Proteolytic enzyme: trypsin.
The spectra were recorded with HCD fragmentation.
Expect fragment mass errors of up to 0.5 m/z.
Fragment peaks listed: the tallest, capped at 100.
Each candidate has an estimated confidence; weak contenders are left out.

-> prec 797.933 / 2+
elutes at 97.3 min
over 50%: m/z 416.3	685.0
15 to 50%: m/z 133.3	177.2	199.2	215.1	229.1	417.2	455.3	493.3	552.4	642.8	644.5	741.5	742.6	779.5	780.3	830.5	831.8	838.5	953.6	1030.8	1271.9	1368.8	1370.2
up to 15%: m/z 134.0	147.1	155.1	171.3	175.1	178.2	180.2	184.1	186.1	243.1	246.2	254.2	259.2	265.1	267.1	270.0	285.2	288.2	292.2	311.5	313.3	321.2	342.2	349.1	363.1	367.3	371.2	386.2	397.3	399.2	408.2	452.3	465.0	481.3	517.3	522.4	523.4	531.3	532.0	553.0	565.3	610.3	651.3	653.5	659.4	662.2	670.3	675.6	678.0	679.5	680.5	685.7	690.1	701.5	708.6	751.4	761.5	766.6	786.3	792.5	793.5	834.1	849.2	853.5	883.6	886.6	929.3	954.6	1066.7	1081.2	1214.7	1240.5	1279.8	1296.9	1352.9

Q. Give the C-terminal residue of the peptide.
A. Arginine, symbol R.

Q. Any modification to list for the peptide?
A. No.

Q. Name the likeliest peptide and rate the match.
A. ILPGPSSLWLDPSGR
Chance of being right: 99%
Could also be: none

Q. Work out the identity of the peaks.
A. 175.1: y1; 416.3: y4; 531.3: y5; 644.5: y6; 830.5: y7; 1030.8: y9; 1214.7: y11; 1271.9: y12; 1368.8: y13; 685.0: y13++; 741.5: y14++; 417.2: y4 13C

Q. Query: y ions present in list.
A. y1, y4, y5, y6, y7, y9, y11, y12, y13 and y14.

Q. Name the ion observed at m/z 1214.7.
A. m/z 1214.7 is labelled y11, which refers to the last 11 residues (PSSLWLDPSGR), charge 1+.

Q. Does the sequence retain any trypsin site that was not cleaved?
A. Zero missed sites.

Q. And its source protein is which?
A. FAD-dependent oxidoreductase 2 FAD-binding domain-containing protein (DR_A0238, Q9RYS0), residues 302 to 316.